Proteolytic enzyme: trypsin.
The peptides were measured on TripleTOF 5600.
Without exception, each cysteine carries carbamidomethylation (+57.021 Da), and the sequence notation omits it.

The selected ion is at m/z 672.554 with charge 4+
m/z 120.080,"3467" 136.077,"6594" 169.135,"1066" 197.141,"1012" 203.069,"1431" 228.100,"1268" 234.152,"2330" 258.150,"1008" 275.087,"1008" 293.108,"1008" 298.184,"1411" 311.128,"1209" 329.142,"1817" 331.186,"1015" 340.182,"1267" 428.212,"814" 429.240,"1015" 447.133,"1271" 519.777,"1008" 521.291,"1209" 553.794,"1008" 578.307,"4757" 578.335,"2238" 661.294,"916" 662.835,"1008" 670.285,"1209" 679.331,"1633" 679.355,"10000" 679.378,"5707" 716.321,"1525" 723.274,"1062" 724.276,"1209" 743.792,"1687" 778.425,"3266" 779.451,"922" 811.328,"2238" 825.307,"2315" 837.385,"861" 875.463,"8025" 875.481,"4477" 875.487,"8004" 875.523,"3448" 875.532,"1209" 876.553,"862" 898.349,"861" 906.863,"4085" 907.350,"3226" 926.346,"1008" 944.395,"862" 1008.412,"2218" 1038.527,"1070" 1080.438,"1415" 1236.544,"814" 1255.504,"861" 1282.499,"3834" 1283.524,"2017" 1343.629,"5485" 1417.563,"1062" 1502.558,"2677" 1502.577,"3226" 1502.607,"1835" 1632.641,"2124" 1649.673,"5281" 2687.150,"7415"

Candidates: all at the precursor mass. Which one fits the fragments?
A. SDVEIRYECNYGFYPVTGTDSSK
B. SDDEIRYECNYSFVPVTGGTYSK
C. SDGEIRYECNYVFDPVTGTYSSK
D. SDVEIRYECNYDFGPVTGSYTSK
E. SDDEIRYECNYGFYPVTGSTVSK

It's E: SDDEIRYECNYGFYPVTGSTVSK.

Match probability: 0.99
Identified fragments:
| m/z | ion |
|---|---|
| 521.29 | y5+ |
| 578.31 | y6+ |
| 679.36 | y7+ |
| 340.18 | y7++ |
| 778.43 | y8+ |
| 875.48 | y9+ |
| 1038.53 | y10+ |
| 519.78 | y10++ |
| 203.07 | b2+ |
| 447.13 | b4+ |
| 716.32 | b6+ |
| 1008.41 | b8+ |
| 1282.50 | b10+ |
| 723.27 | b11++ |
| 1502.58 | b12+ |
| 1649.67 | b13+ |
| 906.86 | b14++ |
| 331.19 | y7-H2O++ |
| 429.24 | y9-H2O++ |
| 1632.64 | b13-NH3+ |
| 898.35 | b14-NH3++ |
| 120.08 | imm F |
| 136.08 | imm Y |